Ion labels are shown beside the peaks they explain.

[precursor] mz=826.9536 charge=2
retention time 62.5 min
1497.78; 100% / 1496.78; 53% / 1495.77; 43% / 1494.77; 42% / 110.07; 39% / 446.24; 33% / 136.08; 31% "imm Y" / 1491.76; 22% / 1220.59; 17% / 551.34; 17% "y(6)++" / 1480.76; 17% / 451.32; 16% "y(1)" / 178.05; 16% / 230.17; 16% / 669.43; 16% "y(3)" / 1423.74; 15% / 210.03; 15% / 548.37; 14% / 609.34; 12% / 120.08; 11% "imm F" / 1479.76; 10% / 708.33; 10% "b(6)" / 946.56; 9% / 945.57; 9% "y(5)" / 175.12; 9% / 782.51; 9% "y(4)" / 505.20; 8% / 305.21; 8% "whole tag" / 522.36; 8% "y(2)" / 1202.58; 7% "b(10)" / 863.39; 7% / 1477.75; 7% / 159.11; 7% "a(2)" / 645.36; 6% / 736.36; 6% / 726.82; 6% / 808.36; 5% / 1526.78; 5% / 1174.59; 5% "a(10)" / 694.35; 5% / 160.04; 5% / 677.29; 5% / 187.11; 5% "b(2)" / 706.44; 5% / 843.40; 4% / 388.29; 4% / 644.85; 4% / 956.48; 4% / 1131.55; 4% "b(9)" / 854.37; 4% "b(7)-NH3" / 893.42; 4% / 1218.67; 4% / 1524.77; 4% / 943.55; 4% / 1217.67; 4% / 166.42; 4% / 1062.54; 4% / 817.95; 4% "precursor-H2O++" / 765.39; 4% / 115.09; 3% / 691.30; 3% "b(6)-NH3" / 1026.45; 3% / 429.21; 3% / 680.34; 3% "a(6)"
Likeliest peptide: SVYSDRYIFAK[TMTpro] (prob. 99%)
Modifications: a TMTpro tag on K11
Chemical formula: C71[13C]7H118N16[15N]2O21
Monoisotopic mass: 1651.8894 Da
Error: +1.9 ppm
Intensity explained: 22%
Protein match: Deoxyguanosine kinase, mitochondrial (Dguok, Q9QX60)

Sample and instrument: Organisms in this study: Acyrthosiphon pisum and Mus musculus. Digestion enzyme: trypsin. The spectra were recorded with HCD fragmentation.